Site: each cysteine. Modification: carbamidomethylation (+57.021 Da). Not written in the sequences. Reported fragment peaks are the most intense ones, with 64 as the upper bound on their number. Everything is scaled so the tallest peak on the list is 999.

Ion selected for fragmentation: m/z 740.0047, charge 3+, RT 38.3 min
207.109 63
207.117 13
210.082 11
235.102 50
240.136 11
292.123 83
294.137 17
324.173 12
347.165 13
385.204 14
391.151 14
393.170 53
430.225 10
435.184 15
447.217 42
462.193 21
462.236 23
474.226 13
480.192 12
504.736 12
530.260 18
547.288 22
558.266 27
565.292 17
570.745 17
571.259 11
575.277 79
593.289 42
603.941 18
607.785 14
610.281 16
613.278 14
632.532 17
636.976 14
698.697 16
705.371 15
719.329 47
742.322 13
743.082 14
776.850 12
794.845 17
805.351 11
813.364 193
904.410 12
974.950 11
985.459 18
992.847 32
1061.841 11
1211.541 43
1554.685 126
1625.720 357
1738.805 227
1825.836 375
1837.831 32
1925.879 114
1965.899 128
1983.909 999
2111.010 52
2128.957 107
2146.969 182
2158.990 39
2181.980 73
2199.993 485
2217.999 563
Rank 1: AYGTSIADDLASDKEAYNGEK
Certainty: 90%
Mods: none; Formula: C94H144N24O38; Precursor error: -6.8 ppm; Share of listed intensity explained: 70%; Backbone bonds with an ion: 9 of 20; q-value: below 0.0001; Measured neutral mass: 2216.992 Da; Order taken from the database: G3-T4, D8-L10, A11-A16, N18-K21
Assigned peaks: 207.109: a2 | 447.217: y4 | 462.193: b5-H2O | 565.292: a6 | 575.277: b6-H2O | 593.289: b6 | 610.281: y5 | 813.364: y15++ | 904.410: y17-H2O++ | 1211.541: y11 | 1554.685: y14 | 1625.720: y15 | 1738.805: y16 | 1825.836: y17 | 1965.899: y19-H2O | 1983.909: y19 | 2128.957: y20-H2O | 2146.969: y20 | 2217.999: precursor

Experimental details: Protease: trypsin.